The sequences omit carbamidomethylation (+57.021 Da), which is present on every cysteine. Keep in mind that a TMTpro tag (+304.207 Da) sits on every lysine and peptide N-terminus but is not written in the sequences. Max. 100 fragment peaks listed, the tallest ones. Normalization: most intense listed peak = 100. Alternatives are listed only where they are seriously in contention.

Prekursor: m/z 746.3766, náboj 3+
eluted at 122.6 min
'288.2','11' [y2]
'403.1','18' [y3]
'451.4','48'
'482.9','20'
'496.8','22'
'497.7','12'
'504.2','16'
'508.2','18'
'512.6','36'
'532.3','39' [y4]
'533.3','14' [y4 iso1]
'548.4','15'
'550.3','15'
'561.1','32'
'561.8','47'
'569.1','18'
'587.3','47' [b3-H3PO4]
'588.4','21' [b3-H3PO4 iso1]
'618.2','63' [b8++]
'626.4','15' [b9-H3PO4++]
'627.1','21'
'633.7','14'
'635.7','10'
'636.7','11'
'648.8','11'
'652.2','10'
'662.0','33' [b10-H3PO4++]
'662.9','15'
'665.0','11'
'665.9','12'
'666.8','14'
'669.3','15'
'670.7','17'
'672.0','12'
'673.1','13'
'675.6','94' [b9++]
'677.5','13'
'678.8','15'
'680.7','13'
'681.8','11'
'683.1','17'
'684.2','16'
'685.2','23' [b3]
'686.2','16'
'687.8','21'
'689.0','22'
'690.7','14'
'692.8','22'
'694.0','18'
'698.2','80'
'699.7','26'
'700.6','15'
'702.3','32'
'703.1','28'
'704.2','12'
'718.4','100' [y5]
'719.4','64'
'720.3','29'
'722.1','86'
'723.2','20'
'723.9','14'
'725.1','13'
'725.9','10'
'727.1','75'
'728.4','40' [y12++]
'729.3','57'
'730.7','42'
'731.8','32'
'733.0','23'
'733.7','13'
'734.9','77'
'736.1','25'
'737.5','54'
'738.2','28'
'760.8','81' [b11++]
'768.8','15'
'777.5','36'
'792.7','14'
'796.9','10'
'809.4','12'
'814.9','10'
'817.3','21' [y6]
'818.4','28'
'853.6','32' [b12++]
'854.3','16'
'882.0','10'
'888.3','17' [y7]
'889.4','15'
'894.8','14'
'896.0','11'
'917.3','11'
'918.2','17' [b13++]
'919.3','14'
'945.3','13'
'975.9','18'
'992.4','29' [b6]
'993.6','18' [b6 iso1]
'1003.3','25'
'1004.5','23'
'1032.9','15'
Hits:
  QAT[+79.9663]PPIELDAVWEDIR (firm, 99%)
Modified residues: phosphorylation on T3; Theoretical neutral mass: 2236.1102 Da; Bonds covered: 10 of 15; Organism: Mus musculus

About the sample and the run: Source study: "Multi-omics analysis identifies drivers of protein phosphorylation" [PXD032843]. Organism: Mus musculus. Recorded for this sample: strain: Collaborative Cross strains (mixed in multiplex); material: kidney; treatment: fasted 6 hours; extract: Fe-NTA phosphopeptide enrichment; multiplexed samples: male and female mice of 58 Collaborative Cross strains plus pooled reference. Protein cleavage by trypsin. Peptide fragmentation: CID. Fragment masses are of low resolution, good to about 0.5 m/z.